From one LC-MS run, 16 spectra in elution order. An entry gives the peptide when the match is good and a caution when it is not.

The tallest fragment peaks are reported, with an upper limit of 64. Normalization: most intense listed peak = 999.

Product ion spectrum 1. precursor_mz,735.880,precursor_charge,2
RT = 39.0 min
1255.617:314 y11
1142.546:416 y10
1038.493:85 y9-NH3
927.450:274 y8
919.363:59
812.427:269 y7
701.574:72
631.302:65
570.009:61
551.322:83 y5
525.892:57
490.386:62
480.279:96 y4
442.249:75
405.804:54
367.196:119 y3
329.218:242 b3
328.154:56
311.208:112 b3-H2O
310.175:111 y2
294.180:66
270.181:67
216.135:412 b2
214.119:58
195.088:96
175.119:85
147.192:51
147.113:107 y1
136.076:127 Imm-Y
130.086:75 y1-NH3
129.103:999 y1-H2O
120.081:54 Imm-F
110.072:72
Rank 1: SKLSQN(deam)NFALGYK
ID confidence: very high, 98%
Lower-ranked matches: none found
Formula: C66H103N17O21
Calculated mass: 1469.7514 Da
Cleavages seen: 9 of 12

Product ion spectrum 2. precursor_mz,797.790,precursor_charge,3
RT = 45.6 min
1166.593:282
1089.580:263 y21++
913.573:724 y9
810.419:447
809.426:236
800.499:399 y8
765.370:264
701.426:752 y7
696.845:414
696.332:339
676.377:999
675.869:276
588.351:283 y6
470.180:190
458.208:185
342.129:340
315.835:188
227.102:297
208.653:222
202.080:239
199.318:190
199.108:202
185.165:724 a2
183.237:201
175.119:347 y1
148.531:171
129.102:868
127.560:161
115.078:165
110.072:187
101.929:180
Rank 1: IVSGKDYNVTANSKLVIITAGAR via the M+1 peak
ID confidence: high, 90%
Lower-ranked matches: none found
Formula: C105H180N30O33
Calculated mass: 2389.3329 Da
Cleavages seen: 6 of 22

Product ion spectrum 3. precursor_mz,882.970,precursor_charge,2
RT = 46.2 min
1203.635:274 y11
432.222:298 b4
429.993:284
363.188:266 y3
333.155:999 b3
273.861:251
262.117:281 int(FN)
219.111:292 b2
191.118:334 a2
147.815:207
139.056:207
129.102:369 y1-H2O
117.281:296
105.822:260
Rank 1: AFNVELAQVKDSVSEK via the M+1 peak
ID confidence: high, 90%
Lower-ranked matches: none found
Formula: C77H126N20O27
Calculated mass: 1762.9101 Da
Cleavages seen: 5 of 15

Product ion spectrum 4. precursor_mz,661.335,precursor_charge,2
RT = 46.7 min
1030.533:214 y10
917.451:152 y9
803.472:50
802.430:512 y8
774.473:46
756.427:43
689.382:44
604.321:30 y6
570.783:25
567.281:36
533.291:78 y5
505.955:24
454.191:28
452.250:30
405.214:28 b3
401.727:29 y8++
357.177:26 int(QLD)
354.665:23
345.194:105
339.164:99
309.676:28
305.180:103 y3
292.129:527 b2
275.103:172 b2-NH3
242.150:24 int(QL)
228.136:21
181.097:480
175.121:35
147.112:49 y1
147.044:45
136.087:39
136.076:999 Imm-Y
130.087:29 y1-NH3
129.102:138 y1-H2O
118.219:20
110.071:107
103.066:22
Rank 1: YQLDPTAS(fo)ISAK
ID confidence: high, 85%
Lower-ranked matches: something else, very low, 15%
Formula: C58H92N14O21
Calculated mass: 1320.6561 Da
Cleavages seen: 7 of 11

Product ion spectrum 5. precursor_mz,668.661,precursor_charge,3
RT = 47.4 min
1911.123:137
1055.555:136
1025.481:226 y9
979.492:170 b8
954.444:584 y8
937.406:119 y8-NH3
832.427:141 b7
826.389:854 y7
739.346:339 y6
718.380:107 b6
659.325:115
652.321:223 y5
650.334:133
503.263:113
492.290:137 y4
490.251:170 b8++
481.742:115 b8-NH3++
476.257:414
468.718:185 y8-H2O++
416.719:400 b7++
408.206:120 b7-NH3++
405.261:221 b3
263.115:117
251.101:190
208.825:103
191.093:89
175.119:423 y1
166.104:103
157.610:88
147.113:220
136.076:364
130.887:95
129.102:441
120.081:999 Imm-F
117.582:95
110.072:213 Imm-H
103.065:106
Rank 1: (+26)-KLHPTDNFAQSSC(cam)FGLR
ID confidence: low, 60%
Lower-ranked matches: something else, low, 40%

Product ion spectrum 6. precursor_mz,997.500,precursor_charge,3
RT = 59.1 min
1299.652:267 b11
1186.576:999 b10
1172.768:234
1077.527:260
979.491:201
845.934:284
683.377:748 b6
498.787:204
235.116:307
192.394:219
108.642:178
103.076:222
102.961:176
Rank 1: RTPQSIPYQDLPHLVNADGQYLFC(cam)R via the M+2 peak
ID confidence: low, 50%
Lower-ranked matches: RTPQSIPYQDLPHLVN(deam)ADGQYLFC(cam)R via the M+1 peak, very low, 5%; something else, low, 45%

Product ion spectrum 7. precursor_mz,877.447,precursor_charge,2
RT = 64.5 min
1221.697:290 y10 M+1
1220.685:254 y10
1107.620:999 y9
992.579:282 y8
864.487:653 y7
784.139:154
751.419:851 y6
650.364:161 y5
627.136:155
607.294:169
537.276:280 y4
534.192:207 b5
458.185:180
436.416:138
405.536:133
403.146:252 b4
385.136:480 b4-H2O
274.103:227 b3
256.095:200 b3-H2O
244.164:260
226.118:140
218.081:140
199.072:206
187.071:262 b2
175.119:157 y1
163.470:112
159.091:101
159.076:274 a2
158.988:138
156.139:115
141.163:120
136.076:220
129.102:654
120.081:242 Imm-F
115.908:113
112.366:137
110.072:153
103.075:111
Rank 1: N(deam)ASEMIDKLTLTFNR
ID confidence: very high, 98%
Lower-ranked matches: none found
Formula: C75H124N20O26S
Calculated mass: 1752.8716 Da
Cleavages seen: 11 of 14

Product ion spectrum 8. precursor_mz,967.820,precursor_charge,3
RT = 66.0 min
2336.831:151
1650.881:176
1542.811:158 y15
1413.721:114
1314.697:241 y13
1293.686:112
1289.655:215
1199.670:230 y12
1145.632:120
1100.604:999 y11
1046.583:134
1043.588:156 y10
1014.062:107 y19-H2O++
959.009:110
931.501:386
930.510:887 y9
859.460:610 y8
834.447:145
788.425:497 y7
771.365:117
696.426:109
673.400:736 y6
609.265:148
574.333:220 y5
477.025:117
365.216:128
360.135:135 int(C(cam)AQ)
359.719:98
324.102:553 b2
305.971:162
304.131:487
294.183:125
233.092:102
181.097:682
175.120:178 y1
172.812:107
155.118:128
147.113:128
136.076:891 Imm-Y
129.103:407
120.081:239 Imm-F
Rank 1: YC(cam)AQDAFFQVKEVDVGLAADVGTLQR via the M+1 peak
ID confidence: moderate, 70%
Lower-ranked matches: YC(cam)AQ(deam)DAFFQVKEVDVGLAADVGTLQR, very low, 10%; YC(cam)AQDAFFQ(deam)VKEVDVGLAADVGTLQR, very low, 5%

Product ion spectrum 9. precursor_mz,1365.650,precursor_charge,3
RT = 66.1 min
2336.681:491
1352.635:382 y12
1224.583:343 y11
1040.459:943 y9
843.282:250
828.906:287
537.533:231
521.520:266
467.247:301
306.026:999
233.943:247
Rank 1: ALEMSLAETKPQVPSC(cam)QEEEDLALAQALSASEAEYQR via the M+2 peak
ID confidence: low, 45%
Lower-ranked matches: ALEMSLAETKPQ(deam)VPSC(cam)QEEEDLALAQALSASEAEYQR via the M+1 peak, very low, 5%; ALEMSLAETKPQVPSC(cam)Q(deam)EEEDLALAQALSASEAEYQR via the M+1 peak, very low, 5%; something else, low, 45%

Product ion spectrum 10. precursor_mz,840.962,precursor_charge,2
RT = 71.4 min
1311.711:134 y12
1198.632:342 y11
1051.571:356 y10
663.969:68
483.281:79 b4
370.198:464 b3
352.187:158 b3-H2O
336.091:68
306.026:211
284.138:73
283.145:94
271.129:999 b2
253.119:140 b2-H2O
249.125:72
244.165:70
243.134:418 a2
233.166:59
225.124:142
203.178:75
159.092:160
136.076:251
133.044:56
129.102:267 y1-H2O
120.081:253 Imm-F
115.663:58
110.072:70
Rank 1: (ac)-EVVIFGAASELFTKK
ID confidence: very low, 25%
Lower-ranked matches: something else, moderate, 75%

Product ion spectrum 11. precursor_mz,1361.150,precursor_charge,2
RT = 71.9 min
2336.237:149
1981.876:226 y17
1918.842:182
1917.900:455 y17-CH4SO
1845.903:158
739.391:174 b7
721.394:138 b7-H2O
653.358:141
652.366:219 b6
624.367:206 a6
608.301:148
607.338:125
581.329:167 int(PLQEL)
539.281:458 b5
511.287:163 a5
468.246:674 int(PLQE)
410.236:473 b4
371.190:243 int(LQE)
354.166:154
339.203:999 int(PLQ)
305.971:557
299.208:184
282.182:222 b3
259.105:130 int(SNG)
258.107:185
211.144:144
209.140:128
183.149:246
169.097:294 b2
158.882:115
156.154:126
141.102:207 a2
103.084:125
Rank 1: APLQELSPAEEEALRM(ox)DFTSNGWL via the M+1 peak
ID confidence: moderate, 70%
Lower-ranked matches: APLQELSPAEEEALRMDFTSNGW(ox)L via the M+1 peak, very low, 15%; something else, very low, 15%

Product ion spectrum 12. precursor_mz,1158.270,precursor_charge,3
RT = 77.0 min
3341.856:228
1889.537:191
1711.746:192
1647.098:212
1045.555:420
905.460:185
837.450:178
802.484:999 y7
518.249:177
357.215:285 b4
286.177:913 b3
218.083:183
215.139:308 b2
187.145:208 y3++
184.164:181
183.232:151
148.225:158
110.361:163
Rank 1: TLAAFPAEKESEWKGPFYFILGADPQFGLIK via the M+2 peak
ID confidence: low, 60%
Lower-ranked matches: something else, low, 40%

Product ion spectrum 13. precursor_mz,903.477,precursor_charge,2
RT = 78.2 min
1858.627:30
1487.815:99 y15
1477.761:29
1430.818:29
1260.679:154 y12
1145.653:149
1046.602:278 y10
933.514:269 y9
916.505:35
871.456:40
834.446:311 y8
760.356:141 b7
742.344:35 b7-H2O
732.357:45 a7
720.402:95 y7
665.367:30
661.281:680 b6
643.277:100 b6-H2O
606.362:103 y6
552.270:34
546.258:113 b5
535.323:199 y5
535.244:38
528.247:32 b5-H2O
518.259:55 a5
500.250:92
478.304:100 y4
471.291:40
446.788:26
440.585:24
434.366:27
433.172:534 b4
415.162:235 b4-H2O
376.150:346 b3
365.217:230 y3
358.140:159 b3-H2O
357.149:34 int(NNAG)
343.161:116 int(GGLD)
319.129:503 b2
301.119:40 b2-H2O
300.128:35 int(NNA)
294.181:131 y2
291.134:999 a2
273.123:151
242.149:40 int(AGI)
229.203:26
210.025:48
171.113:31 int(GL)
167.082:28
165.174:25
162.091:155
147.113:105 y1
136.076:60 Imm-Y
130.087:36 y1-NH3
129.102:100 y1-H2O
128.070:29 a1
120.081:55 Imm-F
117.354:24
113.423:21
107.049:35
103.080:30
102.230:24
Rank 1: (+26)-EYGGLDVLVNNAGIAFK
ID confidence: high, 90%
Lower-ranked matches: none found
Calculated mass: 1804.9359 Da
Cleavages seen: 15 of 16

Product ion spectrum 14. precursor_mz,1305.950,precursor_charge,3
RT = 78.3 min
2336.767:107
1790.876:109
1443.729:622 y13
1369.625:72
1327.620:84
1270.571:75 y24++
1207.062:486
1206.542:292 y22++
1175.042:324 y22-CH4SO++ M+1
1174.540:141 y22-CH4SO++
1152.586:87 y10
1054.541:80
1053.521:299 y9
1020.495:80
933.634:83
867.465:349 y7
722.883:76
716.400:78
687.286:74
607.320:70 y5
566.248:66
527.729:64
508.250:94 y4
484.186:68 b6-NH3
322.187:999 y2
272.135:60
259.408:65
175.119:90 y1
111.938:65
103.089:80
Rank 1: GGNASNSC(cam)TVLSLLGAPC(cam)AFMGSM(ox)APGHVADFLVADFR via the M+2 peak
ID confidence: low, 40%
Lower-ranked matches: GGNASNSC(cam)TVLSLLGAPC(cam)AFM(ox)GSMAPGHVADFLVADFR via the M+2 peak, low, 40%; something else, very low, 20%

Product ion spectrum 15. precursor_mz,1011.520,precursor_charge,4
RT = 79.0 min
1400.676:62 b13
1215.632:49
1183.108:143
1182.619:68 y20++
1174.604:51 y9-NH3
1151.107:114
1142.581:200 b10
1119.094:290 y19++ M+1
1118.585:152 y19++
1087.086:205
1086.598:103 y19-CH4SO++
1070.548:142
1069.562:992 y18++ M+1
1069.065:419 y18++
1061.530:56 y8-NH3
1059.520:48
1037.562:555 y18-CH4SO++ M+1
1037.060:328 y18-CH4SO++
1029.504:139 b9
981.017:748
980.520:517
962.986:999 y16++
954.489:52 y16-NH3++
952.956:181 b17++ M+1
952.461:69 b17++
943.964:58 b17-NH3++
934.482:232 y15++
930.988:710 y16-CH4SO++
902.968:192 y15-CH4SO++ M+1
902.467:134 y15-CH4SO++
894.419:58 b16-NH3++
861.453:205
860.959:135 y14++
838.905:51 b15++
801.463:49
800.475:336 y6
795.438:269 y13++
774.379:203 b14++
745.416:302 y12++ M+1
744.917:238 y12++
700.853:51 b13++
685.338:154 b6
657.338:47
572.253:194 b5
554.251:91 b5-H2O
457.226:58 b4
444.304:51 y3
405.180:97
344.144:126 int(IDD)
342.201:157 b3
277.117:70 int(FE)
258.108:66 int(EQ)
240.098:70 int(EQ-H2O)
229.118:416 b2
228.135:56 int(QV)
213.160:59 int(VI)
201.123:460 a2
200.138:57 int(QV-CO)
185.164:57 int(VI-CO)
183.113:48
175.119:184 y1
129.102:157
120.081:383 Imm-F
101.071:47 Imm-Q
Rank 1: DLIDDLKSELSGNFEQVIVGM(ox)MTPTVLYDVQELRR via the M+3 peak
ID confidence: moderate, 80%
Lower-ranked matches: DLIDDLKSELSGNFEQVIVGMM(ox)TPTVLYDVQELRR via the M+3 peak, very low, 15%

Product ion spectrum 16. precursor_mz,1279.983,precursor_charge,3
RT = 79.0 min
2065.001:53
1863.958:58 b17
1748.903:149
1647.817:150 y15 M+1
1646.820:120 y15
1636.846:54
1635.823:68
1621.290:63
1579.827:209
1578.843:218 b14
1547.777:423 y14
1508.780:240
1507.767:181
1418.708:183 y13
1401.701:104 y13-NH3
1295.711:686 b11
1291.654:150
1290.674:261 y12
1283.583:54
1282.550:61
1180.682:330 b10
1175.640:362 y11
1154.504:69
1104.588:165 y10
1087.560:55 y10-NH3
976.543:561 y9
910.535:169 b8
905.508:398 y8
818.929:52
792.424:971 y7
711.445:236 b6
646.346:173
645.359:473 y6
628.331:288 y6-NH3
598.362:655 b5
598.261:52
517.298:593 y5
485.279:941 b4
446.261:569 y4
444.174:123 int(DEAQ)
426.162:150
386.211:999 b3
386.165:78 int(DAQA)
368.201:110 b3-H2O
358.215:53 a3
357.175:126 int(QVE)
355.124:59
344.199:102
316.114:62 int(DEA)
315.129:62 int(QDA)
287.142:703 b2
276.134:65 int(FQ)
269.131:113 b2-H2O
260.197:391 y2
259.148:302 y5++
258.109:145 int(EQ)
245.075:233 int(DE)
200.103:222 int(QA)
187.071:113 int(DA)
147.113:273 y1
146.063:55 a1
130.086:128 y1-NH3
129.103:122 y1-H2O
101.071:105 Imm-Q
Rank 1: (ac)-MLVVLLQANRDPDAGIDEAQVEQDAQALFQAGELK
ID confidence: moderate, 65%
Lower-ranked matches: something else, very low, 35%

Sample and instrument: The analysed material came from Homo sapiens. Sample details: run type: fraction series; material: kidney cortex biopsy, pooled; fraction: gel slice 17. Protein digestion was performed with trypsin. Measured on Q Exactive HF.